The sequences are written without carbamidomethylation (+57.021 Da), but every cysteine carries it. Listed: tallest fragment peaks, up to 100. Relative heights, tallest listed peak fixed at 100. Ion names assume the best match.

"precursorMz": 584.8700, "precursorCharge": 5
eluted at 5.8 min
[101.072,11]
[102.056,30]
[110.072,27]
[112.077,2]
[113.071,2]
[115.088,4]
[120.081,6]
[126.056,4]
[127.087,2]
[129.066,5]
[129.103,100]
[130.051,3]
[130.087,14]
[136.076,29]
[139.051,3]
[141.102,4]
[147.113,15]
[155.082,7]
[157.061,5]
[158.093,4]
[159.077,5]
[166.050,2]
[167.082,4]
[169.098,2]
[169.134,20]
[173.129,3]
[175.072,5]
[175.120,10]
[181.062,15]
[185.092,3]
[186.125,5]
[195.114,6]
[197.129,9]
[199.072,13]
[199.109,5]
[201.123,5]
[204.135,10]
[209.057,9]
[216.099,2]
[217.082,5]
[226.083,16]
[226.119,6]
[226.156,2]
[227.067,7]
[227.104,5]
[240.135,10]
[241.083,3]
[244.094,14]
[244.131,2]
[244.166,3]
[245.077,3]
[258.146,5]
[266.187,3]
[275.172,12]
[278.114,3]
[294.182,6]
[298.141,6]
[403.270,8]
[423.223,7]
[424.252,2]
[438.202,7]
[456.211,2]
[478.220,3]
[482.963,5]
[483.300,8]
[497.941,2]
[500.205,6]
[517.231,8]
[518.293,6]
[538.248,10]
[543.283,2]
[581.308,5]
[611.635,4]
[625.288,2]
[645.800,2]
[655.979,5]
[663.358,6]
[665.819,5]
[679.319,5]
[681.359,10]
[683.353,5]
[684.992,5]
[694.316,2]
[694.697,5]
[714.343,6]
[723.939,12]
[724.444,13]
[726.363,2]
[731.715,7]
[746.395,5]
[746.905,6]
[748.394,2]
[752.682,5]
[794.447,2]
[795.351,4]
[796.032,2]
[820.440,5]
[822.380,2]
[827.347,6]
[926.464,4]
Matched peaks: 147.113: y1 | 204.135: y2 | 275.172: y3 | 403.270: y4 | 518.293: y5 | 681.359: y6 | 794.447: y7 | 746.395: y13^2+ | 497.941: y13^3+ | 655.979: y17^3+ | 684.992: y18^3+ | 795.351: y21^3+ | 244.094: b2 | 438.202: b4 | 129.103: y1-18 | 130.087: y1-17 | 186.125: y2-18 | 258.146: y3-17 | 663.358: y6-18 | 226.083: b2-18 | 227.067: b2-17 | 102.056: a1 | 216.099: a2 | 294.182: int PPV | 423.223: int PPVE | 625.288: int PPVEDS | 101.072: imm Q | 136.076: imm Y
Best hit: ENPPVEDSSDEDDKRNQGNLYDKAGK - 99%
Modified residues: none | Monoisotopic mass: 2919.3119 Da | Cleavages seen: 13 of 25 | Organism: Homo sapiens | Observed mass: 2919.314 Da | Residues the ladder does not order: E1-N2, E6-S8, D10-D13, K14-N19

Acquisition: The biological material was derived from Homo sapiens. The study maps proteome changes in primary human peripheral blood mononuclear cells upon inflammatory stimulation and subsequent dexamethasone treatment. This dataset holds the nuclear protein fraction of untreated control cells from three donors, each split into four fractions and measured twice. Nuclear protein extracts of untreated PBMCs, split into four fractions, digested and analysed by LC-MS/MS on a Q Exactive high-resolution mass spectrometer. Sample conditions: material: peripheral blood mononuclear cells; treatment: untreated control; extract: nuclear proteins; method: Q Exactive LC-MS/MS. Protease for the digest: trypsin. The technique used to fragment the peptides was HCD.